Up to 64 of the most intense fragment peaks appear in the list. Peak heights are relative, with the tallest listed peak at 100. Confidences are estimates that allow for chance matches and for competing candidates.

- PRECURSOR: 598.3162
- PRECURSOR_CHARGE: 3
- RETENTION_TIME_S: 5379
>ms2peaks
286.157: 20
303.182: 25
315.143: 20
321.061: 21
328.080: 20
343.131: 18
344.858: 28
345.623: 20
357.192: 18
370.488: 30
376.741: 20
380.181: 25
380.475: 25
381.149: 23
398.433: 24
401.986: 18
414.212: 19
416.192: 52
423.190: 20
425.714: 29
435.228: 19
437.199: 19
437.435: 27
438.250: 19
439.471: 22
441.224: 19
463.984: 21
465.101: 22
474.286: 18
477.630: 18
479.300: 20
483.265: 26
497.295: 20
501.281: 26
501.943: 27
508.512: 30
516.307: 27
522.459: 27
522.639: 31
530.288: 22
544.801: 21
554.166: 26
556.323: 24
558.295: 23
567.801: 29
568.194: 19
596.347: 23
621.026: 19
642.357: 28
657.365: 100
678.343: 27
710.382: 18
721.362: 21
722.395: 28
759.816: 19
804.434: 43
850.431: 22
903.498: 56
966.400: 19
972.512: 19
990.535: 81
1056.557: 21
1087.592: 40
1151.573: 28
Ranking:
- ITWGALPSVFTM(+15.99)IGQR	0.60
Precursor neutral mass: 1791.927 Da
Explained peaks: 657.37 is y6-CH4SO, 990.54 is y9-CH4SO, 903.50 is y8-CH4SO, 804.43 is y7-CH4SO, 1087.59 is y10-CH4SO, 425.71 is y7-H2O^2, 642.36 is b6, 1151.57 is y10, 303.18 is y2, 556.32 is y5-CH4SO, 850.43 is y7-H2O, 721.36 is y6

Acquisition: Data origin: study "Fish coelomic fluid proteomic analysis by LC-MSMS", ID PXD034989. Protein digestion was performed with trypsin. Which instrument? timsTOF Pro.